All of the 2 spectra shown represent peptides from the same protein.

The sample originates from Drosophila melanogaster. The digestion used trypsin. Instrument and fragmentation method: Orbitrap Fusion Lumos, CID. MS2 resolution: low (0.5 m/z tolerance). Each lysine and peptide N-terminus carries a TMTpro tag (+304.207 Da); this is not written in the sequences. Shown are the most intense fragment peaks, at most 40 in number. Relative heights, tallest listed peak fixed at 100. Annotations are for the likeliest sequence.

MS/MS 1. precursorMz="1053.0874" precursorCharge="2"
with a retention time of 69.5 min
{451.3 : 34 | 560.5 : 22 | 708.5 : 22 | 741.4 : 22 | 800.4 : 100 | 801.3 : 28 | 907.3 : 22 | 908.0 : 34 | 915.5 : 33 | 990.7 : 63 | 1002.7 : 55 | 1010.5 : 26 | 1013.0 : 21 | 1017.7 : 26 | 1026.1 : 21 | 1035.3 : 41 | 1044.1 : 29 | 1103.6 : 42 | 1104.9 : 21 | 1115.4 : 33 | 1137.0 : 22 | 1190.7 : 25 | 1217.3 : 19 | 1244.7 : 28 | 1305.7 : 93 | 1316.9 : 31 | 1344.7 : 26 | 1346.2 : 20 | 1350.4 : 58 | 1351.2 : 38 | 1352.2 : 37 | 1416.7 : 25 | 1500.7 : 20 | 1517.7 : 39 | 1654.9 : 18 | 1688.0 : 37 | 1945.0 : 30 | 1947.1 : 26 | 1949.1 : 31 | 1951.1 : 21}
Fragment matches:
  451.3 y1+
  560.5 a3+
  800.4 y4+
  801.3 y4+ 13C
  915.5 y5+
  990.7 b7+
  1002.7 y6+
  1044.1 prec-H2O++
  1103.6 b8+
  1115.4 y7+
  1190.7 b9+
  1244.7 y8+
  1305.7 b10+
  1344.7 b11-H2O+
  1416.7 y10+
  1500.7 y11-NH3+
  1517.7 y11+
  1654.9 b13+
  1688.0 y13+
Assignment: LGITTAEISDGYEK
Est. probability: 0.99

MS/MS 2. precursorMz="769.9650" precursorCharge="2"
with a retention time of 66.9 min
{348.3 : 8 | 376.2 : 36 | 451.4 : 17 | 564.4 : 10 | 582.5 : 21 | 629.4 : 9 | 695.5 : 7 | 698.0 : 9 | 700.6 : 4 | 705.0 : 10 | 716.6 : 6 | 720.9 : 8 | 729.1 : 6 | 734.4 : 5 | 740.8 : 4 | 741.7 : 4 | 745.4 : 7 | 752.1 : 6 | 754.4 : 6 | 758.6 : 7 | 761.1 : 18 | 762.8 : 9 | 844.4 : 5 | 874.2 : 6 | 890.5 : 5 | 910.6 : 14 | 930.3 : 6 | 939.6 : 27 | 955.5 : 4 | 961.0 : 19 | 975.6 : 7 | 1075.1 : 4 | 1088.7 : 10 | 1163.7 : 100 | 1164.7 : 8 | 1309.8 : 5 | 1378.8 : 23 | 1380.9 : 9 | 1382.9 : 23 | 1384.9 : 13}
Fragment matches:
  348.3 a1+
  376.2 b1+
  451.4 y1+
  564.4 y2+
  582.5 y8++
  629.4 b4+
  695.5 y3+
  716.6 b5+
  761.1 prec-H2O++
  844.4 b6+
  910.6 y5+
  975.6 b7+
  1088.7 b8+
  1163.7 y8+
  1164.7 y8+ 13C
Assignment: APGVSQMLK
Est. probability: 0.99

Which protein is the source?
T-complex protein 1 subunit theta (CCT8, Q7K3J0).

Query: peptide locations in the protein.
APGVSQMLK (8-16), LGITTAEISDGYEK (121-134).

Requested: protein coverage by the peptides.
23 out of 546 residues (4%).